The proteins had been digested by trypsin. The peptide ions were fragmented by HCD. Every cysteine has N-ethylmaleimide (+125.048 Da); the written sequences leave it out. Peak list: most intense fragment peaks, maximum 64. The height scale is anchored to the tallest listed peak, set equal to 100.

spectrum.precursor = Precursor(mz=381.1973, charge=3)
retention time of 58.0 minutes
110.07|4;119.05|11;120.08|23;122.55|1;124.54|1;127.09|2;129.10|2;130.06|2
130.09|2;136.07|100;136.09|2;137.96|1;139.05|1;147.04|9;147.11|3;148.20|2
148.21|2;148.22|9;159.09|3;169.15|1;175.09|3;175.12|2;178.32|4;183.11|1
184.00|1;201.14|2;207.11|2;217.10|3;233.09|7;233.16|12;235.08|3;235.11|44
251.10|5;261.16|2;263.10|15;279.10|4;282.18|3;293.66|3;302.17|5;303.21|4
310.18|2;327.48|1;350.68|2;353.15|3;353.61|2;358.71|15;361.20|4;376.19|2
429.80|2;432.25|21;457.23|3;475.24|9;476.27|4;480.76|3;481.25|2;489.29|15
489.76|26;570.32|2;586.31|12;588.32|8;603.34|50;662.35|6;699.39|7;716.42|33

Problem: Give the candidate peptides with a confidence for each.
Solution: {"YDFLNWRK": "confident, 99%"}

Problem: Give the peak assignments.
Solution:
136.07 → imm(Y)
603.34 → y4
235.11 → int(DF-CO)
716.42 → y5
489.76 → y7^2+
120.08 → imm(F)
432.25 → y6^2+
263.10 → int(DF)
358.71 → y5^2+
489.29 → y3
233.16 → int(FL-CO)
586.31 → y4-NH3
699.39 → y5-NH3
251.10 → a2
302.17 → y4^2+
279.10 → b2
303.21 → y2
147.11 → y1
293.66 → y4-NH3^2+
159.09 → imm(W)
480.76 → y7-H2O^2+
457.23 → int(NWR)
570.32 → int(LNWR)
261.16 → int(FL)
481.25 → y7-NH3^2+
130.09 → y1-NH3
376.19 → int(DFL)
129.10 → y1-H2O

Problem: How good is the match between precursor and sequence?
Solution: The expected m/z is 381.1978, making the error -1.4 ppm.

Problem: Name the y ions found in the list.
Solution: y1, y2, y3, y4, y5, y6 and y7.

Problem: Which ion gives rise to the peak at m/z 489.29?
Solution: Ion: y3. m/z: 489.29. Corresponds to the last 3 residues (WRK), charge 1+.